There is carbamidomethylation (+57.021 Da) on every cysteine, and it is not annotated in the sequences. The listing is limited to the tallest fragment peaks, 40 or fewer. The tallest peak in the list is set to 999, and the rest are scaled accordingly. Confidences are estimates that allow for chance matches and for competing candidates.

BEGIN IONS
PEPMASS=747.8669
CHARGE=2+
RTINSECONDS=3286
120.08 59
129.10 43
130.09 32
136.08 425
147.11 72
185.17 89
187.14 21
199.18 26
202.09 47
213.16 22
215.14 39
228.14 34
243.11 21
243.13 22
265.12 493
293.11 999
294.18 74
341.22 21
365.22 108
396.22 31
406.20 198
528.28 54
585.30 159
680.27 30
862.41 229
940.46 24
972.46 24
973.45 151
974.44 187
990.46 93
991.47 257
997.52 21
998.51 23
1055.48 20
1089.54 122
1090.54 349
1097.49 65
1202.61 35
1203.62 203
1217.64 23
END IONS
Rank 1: YEIVQNYGYAFK 99%
Matched intensity: 73%
Bonds covered: 9 of 11
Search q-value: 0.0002
From protein: Cyanate hydratase (cyn1, A0A8S9A359)
Protein positions: 106-117
Taxon: Sordaria macrospora
Peptide ends: one end was not made by the enzyme
Residues the ladder does not order: Y1-E2, N6-Y7
Labelled peaks:
293.11 b_2
265.12 a_2
136.08 imm(Y)
862.41 y_7
406.20 b_3
585.30 y_5
973.45 y_8-NH3
1089.54 y_9
365.22 y_3
990.46 y_8
185.17 internal IV-CO
294.18 y_2
147.11 y_1
120.08 imm(F)
528.28 y_4
129.10 y_1-H2O
215.14 internal EI-CO
1202.61 y_10
228.14 internal VQ
130.09 y_1-NH3
213.16 internal IV
243.13 internal EI
341.22 internal IVQ
243.11 internal QN

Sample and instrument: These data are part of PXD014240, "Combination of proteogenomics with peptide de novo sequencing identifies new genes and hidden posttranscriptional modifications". Organism(s): Sordaria macrospora. Sample details: strain: R19027 (wild type); genotype: wild type; genome: PRJNA391581; material: mycelium; time: 7 days; medium: BMM liquid medium; method: trypsin digestion, pH 8. The protease used was trypsin.